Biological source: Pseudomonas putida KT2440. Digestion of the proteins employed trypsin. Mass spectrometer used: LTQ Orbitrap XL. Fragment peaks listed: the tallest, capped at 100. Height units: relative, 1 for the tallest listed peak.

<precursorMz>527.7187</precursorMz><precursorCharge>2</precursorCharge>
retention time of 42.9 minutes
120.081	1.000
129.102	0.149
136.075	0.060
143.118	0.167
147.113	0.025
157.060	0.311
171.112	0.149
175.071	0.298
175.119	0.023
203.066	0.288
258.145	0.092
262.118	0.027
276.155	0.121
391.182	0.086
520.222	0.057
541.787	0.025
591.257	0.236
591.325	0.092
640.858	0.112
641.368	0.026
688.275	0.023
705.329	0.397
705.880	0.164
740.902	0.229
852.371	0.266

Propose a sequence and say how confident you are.
SDFNAEDEK, 99%

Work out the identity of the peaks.
120.081: immonium F, 129.102: y1-H2O, 147.113: y1, 175.071: a2, 203.066: b2, 258.145: y2-H2O, 262.118: internal FN, 276.155: y2, 391.182: y3, 520.222: y4, 591.257: y5, 688.275: y6-NH3, 852.371: y7